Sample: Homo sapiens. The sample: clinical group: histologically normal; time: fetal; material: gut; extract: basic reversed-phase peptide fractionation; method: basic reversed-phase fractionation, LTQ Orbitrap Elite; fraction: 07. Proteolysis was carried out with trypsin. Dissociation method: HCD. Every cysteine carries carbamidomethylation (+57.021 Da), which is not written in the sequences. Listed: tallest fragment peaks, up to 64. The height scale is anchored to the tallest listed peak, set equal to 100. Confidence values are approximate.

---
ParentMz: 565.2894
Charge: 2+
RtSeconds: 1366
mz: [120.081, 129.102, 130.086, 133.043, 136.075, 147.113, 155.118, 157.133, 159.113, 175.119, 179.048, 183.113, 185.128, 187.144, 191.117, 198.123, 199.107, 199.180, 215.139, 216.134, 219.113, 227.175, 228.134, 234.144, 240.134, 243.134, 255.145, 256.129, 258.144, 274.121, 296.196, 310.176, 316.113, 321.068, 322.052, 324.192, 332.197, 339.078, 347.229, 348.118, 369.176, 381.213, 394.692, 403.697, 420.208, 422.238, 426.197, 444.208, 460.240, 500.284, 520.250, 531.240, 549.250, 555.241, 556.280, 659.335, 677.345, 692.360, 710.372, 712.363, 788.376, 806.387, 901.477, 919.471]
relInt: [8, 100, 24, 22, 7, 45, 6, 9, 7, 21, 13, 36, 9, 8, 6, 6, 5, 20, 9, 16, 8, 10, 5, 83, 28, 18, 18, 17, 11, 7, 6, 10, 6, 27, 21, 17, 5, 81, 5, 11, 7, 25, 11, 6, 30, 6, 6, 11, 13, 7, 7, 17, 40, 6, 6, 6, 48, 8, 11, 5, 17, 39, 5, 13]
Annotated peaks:
y1-18 129.102
y1-17 130.086
y1 147.113
a2 183.113
int LE-28 215.139
y2-18 216.134
y2 234.144
int EK-18 240.134
int LE 243.134
int EK 258.144
a3 296.196
int EGE 316.113
b3 324.192
y7-18^2+ 394.692
y7^2+ 403.697
y4 420.208
int EKEG 444.208
y8^2+ 460.240
y5-18 531.240
y5 549.250
prec-18^2+ 556.280
y6-18 659.335
y6 677.345
b6-18 692.360
b6 710.372
y7-18 788.376
y7 806.387
y8 919.471
Match: [Gln->pyro-Glu]-QVLEKEGESK [almost certain]
Mods: cyclisation to pyroglutamate on the N-terminus | Elemental formula: C48H80N12O19 | Mass error: -1.8 ppm | Protein match: Nuclear mitotic apparatus protein 1 (NUMA1, Q14980) | Residues: 1240-1249 | Neutral mass: 1128.564 Da | Stretches of unproven order: Q1-V2, G7-E8